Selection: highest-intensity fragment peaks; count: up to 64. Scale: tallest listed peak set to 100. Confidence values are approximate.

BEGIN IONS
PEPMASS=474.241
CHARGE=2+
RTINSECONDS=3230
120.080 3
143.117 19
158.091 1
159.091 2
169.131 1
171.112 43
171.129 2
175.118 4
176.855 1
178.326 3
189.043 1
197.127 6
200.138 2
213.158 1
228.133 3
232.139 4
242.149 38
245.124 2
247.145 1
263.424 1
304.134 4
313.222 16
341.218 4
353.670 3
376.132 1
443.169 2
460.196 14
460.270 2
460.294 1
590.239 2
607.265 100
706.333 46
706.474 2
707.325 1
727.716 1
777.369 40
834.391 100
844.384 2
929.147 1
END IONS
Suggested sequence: LGAVFC[Nethylmaleimide]GR (0.99)
Modifications: N-ethylmaleimide on C6 | Elemental formula: C42H66N12O11S | Matched intensity: 93% | Bonds covered: 7 of 7 | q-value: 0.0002 | Observed mass: 946.467 Da | Order taken from the database: none
Peak labels:
175.118  y1
232.139  y2
460.196  y3
607.265  y4
304.134  y4++
706.333  y5
353.670  y5++
777.369  y6
834.391  y7
171.112  b2
242.149  b3
341.218  b4
158.091  y1-NH3
443.169  y3-NH3
590.239  y4-NH3
143.117  a2
313.222  a4
228.133  int(GAV)
247.145  int(VF)
376.132  int(FC[Nethylmaleimide])
120.080  immonium F

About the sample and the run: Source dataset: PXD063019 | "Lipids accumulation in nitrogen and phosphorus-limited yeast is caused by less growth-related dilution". The study covers Yarrowia lipolytica and Rhodotorula toruloides. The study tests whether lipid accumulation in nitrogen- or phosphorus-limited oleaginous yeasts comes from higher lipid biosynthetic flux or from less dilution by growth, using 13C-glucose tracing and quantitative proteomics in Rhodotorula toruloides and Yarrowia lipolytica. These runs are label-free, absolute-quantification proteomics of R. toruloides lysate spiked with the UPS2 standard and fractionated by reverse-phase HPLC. Experimental condition: strain: IFO0880; material: cells; method: label-free data-dependent acquisition, Orbitrap Fusion Lumos. The protein sample was treated with trypsin for digestion. Fragmentation: HCD.